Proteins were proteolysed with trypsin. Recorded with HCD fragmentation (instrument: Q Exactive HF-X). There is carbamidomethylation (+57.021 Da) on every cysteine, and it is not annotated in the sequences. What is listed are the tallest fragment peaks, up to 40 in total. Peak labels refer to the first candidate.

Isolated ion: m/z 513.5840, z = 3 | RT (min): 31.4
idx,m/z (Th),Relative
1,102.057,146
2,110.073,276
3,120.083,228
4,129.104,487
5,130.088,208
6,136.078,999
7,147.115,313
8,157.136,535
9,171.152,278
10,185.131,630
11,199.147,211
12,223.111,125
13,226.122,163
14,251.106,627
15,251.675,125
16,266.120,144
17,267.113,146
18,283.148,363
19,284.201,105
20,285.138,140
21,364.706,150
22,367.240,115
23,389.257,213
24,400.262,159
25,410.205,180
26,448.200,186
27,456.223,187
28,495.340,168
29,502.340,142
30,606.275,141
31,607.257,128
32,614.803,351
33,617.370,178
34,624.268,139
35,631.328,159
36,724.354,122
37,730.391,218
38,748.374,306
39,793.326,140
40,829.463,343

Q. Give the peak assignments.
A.
- 147.115: y1 +K
- 389.257: y3 +NK
- 502.340: y4 +I
- 251.675: y4++
- 617.370: y5 +D
- 614.803: y10++
- 410.205: y10+++
- 448.200: b3 +YFH
- 793.326: b6 +ETD
- 129.104: y1-H2O
- 130.088: y1-NH3
- 364.706: y6-H2O++
- 283.148: a2
- 267.113: internal-HE
- 285.138: internal-FH
- 102.057: immonium E
- 110.073: immonium H
- 120.083: immonium F
- 136.078: immonium Y

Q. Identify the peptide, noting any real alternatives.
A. YFHETDEDINKK, near certain, 99%